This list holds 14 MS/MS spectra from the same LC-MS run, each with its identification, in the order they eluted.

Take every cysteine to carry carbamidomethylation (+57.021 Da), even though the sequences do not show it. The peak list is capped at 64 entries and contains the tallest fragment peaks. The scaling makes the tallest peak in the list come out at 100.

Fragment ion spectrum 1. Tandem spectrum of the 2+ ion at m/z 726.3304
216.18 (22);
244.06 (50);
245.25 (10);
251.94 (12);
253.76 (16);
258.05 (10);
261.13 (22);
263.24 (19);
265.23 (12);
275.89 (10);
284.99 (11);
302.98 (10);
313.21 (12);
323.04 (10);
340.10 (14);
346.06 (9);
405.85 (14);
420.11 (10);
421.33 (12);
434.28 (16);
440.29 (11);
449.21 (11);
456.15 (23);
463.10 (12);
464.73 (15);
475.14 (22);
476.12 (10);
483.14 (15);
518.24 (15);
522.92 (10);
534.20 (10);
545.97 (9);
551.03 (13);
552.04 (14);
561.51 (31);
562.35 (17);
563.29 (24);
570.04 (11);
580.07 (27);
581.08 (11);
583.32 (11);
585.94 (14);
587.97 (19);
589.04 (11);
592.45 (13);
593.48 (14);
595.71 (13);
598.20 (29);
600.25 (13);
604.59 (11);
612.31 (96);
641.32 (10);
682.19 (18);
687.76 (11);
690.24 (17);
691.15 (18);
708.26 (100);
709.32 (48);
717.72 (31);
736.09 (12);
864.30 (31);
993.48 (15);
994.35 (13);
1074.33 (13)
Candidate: NESKEESSEEGVK (firm, 99%)
Theoretical neutral mass: 1450.6423 Da | Intensity explained: 17%
Matched peaks: b2 at 244.06 | y10^2+ or y5 at 561.51 | parent-H2O^2+ at 717.72 | y8 at 864.30 | a2 at 216.18 | y9 at 993.48 | b3-H2O at 313.21 | y3 or a3 at 302.98

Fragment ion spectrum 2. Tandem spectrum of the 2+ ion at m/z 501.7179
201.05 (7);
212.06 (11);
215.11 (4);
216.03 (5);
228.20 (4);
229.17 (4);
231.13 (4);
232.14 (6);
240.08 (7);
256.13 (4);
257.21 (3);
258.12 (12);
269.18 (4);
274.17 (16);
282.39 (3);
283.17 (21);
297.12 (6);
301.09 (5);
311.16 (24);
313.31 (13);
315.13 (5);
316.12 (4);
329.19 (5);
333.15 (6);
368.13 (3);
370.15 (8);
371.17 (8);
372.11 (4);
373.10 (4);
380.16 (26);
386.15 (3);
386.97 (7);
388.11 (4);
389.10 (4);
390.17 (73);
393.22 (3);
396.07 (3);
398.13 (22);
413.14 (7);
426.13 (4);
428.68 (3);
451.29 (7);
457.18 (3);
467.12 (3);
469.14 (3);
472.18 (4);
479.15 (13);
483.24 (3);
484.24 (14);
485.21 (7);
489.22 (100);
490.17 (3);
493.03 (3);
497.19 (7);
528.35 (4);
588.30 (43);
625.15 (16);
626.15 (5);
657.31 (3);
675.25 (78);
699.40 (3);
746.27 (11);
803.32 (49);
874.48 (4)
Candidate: DDFPDTHR (good, 90%)
Theoretical neutral mass: 1001.4203 Da | Intensity explained: 7%
Matched peaks: y5 at 625.15 | y5^2+ at 313.31 | y3 at 413.14 | y5 M+1 at 626.15 | y4 at 528.35 | b2 at 231.13 | b4-H2O at 457.18

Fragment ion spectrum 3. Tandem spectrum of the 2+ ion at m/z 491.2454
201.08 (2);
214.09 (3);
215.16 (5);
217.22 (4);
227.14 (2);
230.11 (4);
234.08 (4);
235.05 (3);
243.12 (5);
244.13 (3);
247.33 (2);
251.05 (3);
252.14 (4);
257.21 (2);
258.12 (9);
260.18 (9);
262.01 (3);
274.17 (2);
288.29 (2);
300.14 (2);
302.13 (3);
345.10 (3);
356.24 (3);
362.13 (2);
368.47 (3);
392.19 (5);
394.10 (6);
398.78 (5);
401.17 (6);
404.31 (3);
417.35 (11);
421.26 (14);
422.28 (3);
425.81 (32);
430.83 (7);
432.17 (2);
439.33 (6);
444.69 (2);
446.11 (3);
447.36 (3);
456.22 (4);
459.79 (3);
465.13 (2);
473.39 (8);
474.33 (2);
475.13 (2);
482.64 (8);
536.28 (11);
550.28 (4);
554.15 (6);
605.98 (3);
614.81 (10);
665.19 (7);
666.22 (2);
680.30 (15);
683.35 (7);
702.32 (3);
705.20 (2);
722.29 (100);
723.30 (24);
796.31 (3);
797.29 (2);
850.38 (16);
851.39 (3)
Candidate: MKGEDFVR (firm, 99%)
Theoretical neutral mass: 980.4750 Da | Intensity explained: 54%
Matched peaks: y6 at 722.29 | y7^2+ at 425.81 | y6 M+1 at 723.30 | y7 at 850.38 | a6 at 680.30 | y3 at 421.26 | y4 at 536.28 | b2 at 260.18 | b2-NH3 at 243.12 | y7 M+1 at 851.39 | y3 M+1 at 422.28 | b4 at 446.11 | y2 at 274.17 | b3-NH3 at 300.14

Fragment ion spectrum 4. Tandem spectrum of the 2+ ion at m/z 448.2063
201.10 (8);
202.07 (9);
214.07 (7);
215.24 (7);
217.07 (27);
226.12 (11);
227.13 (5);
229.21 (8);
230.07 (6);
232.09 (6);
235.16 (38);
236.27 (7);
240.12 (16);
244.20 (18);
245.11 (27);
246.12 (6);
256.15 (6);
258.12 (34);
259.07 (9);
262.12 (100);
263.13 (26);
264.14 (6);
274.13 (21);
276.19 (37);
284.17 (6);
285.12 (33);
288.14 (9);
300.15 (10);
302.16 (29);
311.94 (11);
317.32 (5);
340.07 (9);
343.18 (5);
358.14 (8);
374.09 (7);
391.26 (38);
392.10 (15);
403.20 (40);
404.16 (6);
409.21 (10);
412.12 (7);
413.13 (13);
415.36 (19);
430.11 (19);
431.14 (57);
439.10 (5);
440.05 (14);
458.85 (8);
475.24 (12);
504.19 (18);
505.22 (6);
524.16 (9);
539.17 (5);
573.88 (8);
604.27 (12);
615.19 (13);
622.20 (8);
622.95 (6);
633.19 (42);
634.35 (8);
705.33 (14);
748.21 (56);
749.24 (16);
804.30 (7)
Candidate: FDEIDEK (firm, 99%)
Theoretical neutral mass: 894.3971 Da | Intensity explained: 25%
Matched peaks: y6 at 748.21 | y5 at 633.19 | y3 at 391.26 | a2 at 235.16 | y2 at 276.19 | b2-H2O at 245.11 | y4 at 504.19 | y5 M+1 at 634.35 | y5^2+ at 317.32

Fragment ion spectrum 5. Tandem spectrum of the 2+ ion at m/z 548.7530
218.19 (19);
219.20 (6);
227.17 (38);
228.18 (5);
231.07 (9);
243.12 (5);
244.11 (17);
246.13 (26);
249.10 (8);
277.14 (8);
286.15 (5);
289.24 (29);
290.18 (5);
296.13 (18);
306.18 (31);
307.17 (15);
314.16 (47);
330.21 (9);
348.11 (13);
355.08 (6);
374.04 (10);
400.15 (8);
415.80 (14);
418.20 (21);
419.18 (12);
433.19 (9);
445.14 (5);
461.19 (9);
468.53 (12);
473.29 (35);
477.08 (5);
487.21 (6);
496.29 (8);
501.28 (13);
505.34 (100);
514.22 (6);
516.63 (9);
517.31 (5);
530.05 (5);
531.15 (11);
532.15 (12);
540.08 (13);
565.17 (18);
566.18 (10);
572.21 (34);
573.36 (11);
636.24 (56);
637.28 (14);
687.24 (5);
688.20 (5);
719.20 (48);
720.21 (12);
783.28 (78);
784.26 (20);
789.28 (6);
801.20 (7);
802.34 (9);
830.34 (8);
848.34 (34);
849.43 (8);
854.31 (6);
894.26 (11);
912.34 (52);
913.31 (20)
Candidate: SPEFAM(ox)EAAK (firm, 99%)
Theoretical neutral mass: 1095.4907 Da | Intensity explained: 48%
Matched peaks: y9^2+ at 505.34 | y7 at 783.28 | y6 at 636.24 | y8 at 912.34 | b3 at 314.16 | y3 at 289.24 | y4 at 418.20 | y7 M+1 at 784.26 | y8 M+1 at 913.31 | y2 at 218.19 | b3-H2O at 296.13 | y5 at 565.17 | y6 M+1 at 637.28 | b5 at 532.15 | b4 at 461.19 | a4 at 433.19 | y4-H2O at 400.15 | b5-H2O at 514.22 | a3 at 286.15

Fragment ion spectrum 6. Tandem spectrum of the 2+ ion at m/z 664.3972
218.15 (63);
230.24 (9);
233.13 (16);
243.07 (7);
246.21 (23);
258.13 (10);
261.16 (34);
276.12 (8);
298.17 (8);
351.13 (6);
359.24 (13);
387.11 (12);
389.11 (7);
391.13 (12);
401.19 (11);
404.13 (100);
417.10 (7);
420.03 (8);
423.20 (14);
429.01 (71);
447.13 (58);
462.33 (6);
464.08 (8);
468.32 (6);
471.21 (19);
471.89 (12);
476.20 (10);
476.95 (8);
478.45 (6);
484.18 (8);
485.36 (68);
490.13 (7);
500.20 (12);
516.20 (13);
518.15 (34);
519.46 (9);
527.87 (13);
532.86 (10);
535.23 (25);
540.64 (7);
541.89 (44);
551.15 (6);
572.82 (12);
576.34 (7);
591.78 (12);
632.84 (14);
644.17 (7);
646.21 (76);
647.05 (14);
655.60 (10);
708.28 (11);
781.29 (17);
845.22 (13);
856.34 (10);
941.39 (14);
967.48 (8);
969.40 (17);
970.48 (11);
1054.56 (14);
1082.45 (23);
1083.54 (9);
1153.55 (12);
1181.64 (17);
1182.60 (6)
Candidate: RKHEFSALLVK (firm, 98%)
Theoretical neutral mass: 1326.7772 Da | Intensity explained: 38%
Matched peaks: b3-H2O at 404.13 | b7^2+ at 429.01 | b8^2+ at 485.36 | b9^2+ at 541.89 | y2 at 246.21 | b9 at 1082.45 | b10 at 1181.64 | b8 at 969.40 | y3 at 359.24 | y10-H2O or a10 at 1153.55 | b8 M+1 at 970.48 | b7 at 856.34 | parent-H2O^2+ at 655.60 | b9 M+1 at 1083.54 | y7^2+ at 389.11 | b4 at 551.15 | b10 M+1 at 1182.60

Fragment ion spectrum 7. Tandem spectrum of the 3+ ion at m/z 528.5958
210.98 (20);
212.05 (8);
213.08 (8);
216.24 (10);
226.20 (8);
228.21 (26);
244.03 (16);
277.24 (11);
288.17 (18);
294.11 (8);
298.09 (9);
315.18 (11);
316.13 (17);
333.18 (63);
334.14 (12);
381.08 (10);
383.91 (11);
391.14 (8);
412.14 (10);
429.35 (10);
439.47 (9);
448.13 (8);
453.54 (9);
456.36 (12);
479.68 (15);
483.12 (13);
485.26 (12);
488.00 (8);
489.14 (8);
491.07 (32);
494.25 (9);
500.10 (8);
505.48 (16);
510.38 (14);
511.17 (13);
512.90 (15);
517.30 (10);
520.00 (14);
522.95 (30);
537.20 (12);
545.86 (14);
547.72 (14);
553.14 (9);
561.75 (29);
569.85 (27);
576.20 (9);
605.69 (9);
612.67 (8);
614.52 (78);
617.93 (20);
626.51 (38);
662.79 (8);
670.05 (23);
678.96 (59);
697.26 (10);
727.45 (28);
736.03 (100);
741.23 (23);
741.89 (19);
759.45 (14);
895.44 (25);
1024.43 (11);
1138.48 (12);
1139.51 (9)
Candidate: LNEHRPNFNEWK (firm, 99%)
Theoretical neutral mass: 1582.7641 Da | Intensity explained: 45%
Matched peaks: y11^2+ at 736.03 | y9^2+ at 614.52 | y2 at 333.18 | y10^2+ at 678.96 | b10^2+ at 626.51 | y11^3+ at 491.07 | parent-H2O^3+ at 522.95 | b9^2+ at 561.75 | b2 at 228.21 | y2-NH3 at 316.13 | y8^2+ at 545.86 | y2-H2O at 315.18 | y4 at 576.20 | b4 at 494.25

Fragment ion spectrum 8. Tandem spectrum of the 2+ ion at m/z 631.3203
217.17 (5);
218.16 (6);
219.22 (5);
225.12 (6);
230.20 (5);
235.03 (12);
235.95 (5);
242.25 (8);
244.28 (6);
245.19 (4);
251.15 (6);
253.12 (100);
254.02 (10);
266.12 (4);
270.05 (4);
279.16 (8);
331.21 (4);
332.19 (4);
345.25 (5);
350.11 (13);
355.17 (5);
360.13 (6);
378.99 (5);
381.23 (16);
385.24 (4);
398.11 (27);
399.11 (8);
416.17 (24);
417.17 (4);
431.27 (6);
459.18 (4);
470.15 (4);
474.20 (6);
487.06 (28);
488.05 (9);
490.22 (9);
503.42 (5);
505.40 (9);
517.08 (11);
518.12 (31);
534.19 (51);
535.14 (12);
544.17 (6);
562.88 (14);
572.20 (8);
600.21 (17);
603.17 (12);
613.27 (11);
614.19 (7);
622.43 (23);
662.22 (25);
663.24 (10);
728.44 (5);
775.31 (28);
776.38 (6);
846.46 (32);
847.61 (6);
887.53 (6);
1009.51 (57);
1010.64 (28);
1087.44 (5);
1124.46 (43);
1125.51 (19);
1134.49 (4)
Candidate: HDYALKPFDR (firm, 99%)
Theoretical neutral mass: 1260.6251 Da | Intensity explained: 72%
Matched peaks: b2 at 253.12 | y8 at 1009.51 | y4 at 534.19 | y9 at 1124.46 | y7 at 846.46 | y6 at 775.31 | y8 M+1 at 1010.64 | b4 at 487.06 | b3-H2O at 398.11 | y5 at 662.22 | b3 at 416.17 | parent-H2O^2+ at 622.43 | y9 M+1 at 1125.51 | b5 at 600.21 | y9^2+ at 562.88 | y4 M+1 at 535.14 | b2-H2O at 235.03 | y4-NH3 at 517.08 | y5 M+1 at 663.24 | b4 M+1 at 488.05 | y8^2+ at 505.40 | a5 at 572.20 | b3-H2O M+1 at 399.11 | y7 M+1 at 847.61 | a2 at 225.12 | y6 M+1 at 776.38 | b9 at 1087.44 | b6 at 728.44 | a4 at 459.18 | b3 M+1 at 417.17

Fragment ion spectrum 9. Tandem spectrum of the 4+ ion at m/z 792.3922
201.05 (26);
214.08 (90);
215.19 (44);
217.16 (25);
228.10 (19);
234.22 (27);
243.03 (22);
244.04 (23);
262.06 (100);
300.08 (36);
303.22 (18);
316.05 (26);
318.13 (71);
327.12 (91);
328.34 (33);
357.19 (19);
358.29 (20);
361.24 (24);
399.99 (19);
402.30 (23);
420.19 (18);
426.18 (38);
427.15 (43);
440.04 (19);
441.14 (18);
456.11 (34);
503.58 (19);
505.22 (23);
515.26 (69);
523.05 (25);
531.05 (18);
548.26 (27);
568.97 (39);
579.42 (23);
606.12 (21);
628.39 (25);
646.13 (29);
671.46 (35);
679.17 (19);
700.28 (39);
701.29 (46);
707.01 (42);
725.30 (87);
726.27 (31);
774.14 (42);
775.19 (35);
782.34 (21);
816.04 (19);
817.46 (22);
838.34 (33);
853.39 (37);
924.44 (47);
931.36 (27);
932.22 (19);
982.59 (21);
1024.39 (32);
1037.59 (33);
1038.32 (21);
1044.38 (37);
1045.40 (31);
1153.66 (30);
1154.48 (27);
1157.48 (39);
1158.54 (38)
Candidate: FNVEEPASEQHIDAGGYDAVIAANVLHATK (good, 90%)
Theoretical neutral mass: 3165.5367 Da | Intensity explained: 24%
Matched peaks: b2 at 262.06 | y15^3+ at 515.26 | y9 at 924.44 | y8^2+ at 427.15 | y11^2+ at 568.97 | b22^2+ at 1157.48 | y8 at 853.39 | y4 at 456.11 | y10 at 1037.59 | b3 at 361.24 | b2-H2O at 244.04 | y7 at 782.34

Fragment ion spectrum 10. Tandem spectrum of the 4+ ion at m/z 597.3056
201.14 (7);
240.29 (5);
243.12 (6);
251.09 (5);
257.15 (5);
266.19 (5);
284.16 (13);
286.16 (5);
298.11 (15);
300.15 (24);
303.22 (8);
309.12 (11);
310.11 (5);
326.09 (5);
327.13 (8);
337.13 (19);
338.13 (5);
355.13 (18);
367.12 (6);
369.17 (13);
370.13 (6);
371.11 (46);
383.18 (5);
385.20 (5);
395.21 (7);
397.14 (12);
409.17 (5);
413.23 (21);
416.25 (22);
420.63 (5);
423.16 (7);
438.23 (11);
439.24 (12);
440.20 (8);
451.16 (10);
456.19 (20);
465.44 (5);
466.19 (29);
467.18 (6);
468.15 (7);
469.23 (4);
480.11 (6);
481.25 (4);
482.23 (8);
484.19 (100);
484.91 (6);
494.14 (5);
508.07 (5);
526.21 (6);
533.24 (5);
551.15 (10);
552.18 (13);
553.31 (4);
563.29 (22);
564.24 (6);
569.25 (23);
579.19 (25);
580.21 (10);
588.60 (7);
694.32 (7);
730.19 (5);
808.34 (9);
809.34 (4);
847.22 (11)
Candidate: TVSTLHLPHFDQTTNMFIQR (good, 90%)
Theoretical neutral mass: 2385.1899 Da | Intensity explained: 33%
Matched peaks: b5-H2O at 484.19 | b4-H2O at 371.11 | y3 at 416.25 | y4 at 563.29 | b15^2+ at 847.22 | y6 at 808.34 | y2 at 303.22 | b2 at 201.14 | y5 at 694.32 | y4 M+1 at 564.24 | y2-NH3 at 286.16 | y6 M+1 at 809.34

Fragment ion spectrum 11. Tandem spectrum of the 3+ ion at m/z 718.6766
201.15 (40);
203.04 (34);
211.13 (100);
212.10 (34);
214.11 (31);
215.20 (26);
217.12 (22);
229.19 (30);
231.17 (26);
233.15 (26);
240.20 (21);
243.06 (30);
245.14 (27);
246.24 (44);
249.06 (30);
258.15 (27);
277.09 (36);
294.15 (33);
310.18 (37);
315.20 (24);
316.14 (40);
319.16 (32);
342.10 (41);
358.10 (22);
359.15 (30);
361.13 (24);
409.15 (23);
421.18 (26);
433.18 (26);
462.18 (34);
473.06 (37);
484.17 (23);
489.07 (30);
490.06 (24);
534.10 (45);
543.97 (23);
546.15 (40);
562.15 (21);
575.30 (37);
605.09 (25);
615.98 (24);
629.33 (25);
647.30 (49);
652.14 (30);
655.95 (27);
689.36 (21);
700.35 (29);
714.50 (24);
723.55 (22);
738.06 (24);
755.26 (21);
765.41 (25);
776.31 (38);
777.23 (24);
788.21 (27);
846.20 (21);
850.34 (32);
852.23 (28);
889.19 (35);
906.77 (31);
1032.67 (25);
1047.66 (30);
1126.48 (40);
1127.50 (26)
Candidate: SDIFGKEPDEM(ox)LELIMDR (firm, 99%)
Theoretical neutral mass: 2153.0021 Da | Intensity explained: 20%
Matched peaks: y3^2+ at 211.13 | y5 at 647.30 | y4 at 534.10 | b3 at 316.14 | y6 at 776.31 | b2 at 203.04 | y3 at 421.18 | y5-H2O at 629.33 | y14^2+ at 846.20 | y11^2+ at 689.36

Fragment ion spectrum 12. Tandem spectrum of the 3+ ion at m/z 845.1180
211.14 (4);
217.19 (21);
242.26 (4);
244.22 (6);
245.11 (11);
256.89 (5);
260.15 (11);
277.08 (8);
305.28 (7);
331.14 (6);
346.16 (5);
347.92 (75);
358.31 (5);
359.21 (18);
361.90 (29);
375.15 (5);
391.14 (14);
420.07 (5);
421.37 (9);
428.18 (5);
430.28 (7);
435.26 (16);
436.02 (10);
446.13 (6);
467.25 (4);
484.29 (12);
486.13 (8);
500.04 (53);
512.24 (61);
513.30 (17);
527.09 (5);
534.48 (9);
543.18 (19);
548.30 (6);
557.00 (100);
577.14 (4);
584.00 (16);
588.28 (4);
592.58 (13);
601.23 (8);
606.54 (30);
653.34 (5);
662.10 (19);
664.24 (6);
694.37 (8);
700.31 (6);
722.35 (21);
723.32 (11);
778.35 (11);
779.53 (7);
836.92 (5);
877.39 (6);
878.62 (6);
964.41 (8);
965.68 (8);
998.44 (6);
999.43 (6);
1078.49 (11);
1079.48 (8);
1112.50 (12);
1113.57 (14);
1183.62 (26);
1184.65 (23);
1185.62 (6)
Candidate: RAFHPIFENVPFNSVNSFAVLK (firm, 99%)
Theoretical neutral mass: 2532.3278 Da | Intensity explained: 57%
Matched peaks: b9^2+ at 557.00 | b4 at 512.24 | b8^2+ at 500.04 | b10^2+ at 606.54 | b6^2+ at 361.90 | a10 at 1183.62 | b6 at 722.35 | y12^2+ at 662.10 | y3 at 359.21 | b4 M+1 at 513.30 | b7^2+ at 435.26 | b9 at 1112.50 | y2 at 260.15 | b6 M+1 at 723.32 | y10 at 1078.49 | y7 at 778.35 | y9 at 964.41 | y10 M+1 at 1079.48 | a6 at 694.37 | y4 at 430.28 | b5^2+ at 305.28 | y6 at 664.24 | y8 at 877.39 | b8 at 998.44 | b3 at 375.15 | b2-NH3 at 211.14

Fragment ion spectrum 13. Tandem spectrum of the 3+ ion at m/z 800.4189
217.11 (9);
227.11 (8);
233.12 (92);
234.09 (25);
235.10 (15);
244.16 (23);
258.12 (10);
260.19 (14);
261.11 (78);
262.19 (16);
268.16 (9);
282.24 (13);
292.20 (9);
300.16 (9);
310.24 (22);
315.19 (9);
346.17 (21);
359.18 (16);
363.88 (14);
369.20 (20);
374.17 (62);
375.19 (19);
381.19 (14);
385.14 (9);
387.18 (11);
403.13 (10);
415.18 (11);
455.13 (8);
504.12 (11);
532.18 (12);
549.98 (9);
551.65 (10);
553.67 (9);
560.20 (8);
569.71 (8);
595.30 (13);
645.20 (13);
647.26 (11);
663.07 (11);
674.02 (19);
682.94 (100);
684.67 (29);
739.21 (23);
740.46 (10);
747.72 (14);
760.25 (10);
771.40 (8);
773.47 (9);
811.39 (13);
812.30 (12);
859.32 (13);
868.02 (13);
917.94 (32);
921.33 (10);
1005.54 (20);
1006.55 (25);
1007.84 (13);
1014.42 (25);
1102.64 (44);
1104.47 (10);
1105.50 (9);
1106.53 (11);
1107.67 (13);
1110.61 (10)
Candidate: M(ox)LLGEDTFLPCTPHGIVELLK (firm, 99%)
Theoretical neutral mass: 2398.2276 Da | Intensity explained: 32%
Matched peaks: a2 at 233.12 | b2 at 261.11 | b3 at 374.17 | y13^2+ at 739.21 | a3 at 346.17 | y9 at 1005.54 | b3 M+1 at 375.19 | y2 at 260.19 | b11^2+ or a6 at 647.26 | y10 at 1106.53 | y10^2+ at 553.67 | y7 at 771.40 | b5 at 560.20

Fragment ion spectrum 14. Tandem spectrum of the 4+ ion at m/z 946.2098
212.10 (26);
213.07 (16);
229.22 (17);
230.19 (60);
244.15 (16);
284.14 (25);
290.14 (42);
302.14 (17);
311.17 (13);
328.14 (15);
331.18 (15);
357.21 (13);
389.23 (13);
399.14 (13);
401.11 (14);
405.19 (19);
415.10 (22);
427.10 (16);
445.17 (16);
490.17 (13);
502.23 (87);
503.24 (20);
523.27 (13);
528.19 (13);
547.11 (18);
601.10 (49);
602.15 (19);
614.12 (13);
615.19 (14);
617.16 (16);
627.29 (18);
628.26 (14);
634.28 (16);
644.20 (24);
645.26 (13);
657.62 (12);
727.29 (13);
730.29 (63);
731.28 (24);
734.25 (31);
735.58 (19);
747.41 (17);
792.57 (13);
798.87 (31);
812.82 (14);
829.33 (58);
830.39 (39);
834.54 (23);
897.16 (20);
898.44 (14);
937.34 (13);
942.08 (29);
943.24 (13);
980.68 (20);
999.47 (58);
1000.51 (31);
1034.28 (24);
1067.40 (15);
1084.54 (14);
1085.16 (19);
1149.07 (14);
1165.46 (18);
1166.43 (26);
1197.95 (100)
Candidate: STLFNAITQAGAESANYPFCTIDPNVGIVEVPDDR (good, 90%)
Theoretical neutral mass: 3780.7941 Da | Intensity explained: 38%
Matched peaks: y4 at 502.23 | y6 at 730.29 | y9 at 999.47 | y7 at 829.33 | y5 at 601.10 | y2 at 290.14 | y7 M+1 at 830.39 | y9 M+1 at 1000.51 | b3-H2O at 284.14 | y6 M+1 at 731.28 | y4 M+1 at 503.24 | y5 M+1 at 602.15 | y3 at 405.19 | b7 at 747.41 | b3 at 302.14 | b6 at 634.28

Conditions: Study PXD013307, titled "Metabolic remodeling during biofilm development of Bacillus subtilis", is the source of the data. Species: Bacillus subtilis subsp. subtilis NCIB 3610 = ATCC 6051 = DSM 10. Sample conditions: strain: NCIB 3610; material: pellicle biofilm cells; time: 32 h. Protein cleavage by trypsin. Fragmentation = HCD. Fragment tolerance: 0.5 m/z.